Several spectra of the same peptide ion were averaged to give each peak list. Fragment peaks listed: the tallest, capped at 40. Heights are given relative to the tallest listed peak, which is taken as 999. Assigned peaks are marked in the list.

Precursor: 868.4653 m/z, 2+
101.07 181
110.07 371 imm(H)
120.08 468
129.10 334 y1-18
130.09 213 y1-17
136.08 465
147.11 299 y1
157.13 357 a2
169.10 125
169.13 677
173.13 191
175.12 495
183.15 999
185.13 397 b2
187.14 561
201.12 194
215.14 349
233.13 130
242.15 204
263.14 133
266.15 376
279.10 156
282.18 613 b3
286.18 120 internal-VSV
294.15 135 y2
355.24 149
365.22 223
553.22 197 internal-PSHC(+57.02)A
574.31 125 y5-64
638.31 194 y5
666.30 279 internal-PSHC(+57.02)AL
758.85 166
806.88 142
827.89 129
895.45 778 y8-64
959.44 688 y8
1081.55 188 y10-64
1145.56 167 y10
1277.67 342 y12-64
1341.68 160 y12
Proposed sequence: ALPLPVSVPSHC(+57.02)ALM(+15.99)K
P(correct): 99%

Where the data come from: The analysed material came from Escherichia coli. Fragmentation was carried out by HCD.